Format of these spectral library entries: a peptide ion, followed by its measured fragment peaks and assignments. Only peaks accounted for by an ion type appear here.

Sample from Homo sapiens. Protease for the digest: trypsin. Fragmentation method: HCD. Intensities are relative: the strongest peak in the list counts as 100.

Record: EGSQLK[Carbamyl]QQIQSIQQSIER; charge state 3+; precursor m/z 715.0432
760.396: 100 (y6)
960.510: 93 (y8)
1088.570: 89 (y9)
632.336: 38 (y5)
873.479: 33 (y7)
384.152: 25 (b4-H2O)
942.457: 24 (b8)
504.277: 22 (y4)
175.119: 21 (y1)
101.071: 20 (imm. Q)
497.235: 18 (b5-H2O)
471.734: 17 (b8^2)
1071.545: 16 (y9-NH3)
198.087: 16 (int SQ-H2O)
743.364: 15 (y6-NH3)
304.162: 15 (y2)
515.244: 14 (b5)
370.210: 13 (int QQI)
1201.653: 11 (y10)
668.334: 11 (b6-H2O)
216.098: 11 (int SQ)
242.151: 11 (int QL)
925.435: 10 (b8-NH3)
1037.539: 10 (b9-H2O)
417.244: 9 (y3)
626.814: 9 (b11-H2O^2)
273.119: 9 (int GSQ)
329.181: 9 (int SQL)
742.380: 8 (y6-H2O)
544.788: 8 (y9^2)
669.316: 8 (b6-NH3)
720.388: 8 (y12-H2O^2)
1070.551: 8 (y9-H2O)
407.707: 8 (b7^2)
Posterior probability: 99%

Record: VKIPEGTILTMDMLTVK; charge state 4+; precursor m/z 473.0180
129.102: 100 (y1-H2O)
706.377: 92 (y6)
104.053: 77 (imm. M)
347.228: 59 (y3)
130.086: 54 (y1-NH3)
147.113: 53 (y1)
460.313: 46 (y4)
837.416: 42 (y7)
725.412: 41 (b7)
591.352: 24 (y5)
247.075: 21 (int MD)
228.172: 20 (b2)
219.079: 20 (int MD-CO)
197.128: 20 (int TI-H2O)
227.102: 16 (int PE)
246.181: 16 (y2)
348.122: 15 (int TMD)
215.137: 15 (int TI)
360.158: 14 (int DML)
284.122: 12 (int PEG)
341.255: 11 (b3)
Posterior probability: 99%